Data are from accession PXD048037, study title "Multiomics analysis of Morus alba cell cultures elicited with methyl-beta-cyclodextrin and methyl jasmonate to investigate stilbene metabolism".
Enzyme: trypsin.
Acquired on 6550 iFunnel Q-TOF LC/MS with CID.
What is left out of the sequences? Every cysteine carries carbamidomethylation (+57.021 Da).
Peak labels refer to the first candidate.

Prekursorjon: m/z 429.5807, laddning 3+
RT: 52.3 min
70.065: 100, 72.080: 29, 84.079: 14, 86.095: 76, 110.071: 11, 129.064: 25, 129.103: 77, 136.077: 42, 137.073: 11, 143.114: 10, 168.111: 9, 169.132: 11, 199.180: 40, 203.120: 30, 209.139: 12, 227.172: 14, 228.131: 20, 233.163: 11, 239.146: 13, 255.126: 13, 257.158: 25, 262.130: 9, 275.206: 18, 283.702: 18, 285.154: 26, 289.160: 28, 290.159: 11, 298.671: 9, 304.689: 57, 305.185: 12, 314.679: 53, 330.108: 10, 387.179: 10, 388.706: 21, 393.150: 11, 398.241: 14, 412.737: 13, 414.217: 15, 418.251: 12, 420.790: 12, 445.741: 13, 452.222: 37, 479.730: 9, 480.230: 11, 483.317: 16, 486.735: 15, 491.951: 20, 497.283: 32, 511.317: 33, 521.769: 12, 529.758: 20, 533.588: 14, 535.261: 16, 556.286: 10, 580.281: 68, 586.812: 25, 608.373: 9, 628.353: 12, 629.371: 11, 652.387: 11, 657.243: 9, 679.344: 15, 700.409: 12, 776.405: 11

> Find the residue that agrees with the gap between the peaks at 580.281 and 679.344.
Observed 99.063, residue mass 99.068, matched to valine (V).

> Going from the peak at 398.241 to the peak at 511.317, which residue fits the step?
The residue mass of leucine or isoleucine (L/I) is 113.084, which matches the gap of 113.076.

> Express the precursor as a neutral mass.
The m/z less the proton mass (1.00728), all multiplied by 3, is 1285.720 Da.

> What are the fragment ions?
y3	289.16
y4	452.22
y5^2	262.13
y6	580.28
y7	679.34
y8	776.41
y8^2	388.71
b2	227.17
b5	398.24
b6	511.32
b7	608.37
a2	199.18
int. IGG	228.13
int. IGGG	285.15
imm P	70.07
imm V	72.08
imm L/I	86.10
imm Y	136.08

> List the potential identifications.
IIGGGLPVGAYGGR
P(correct): 99%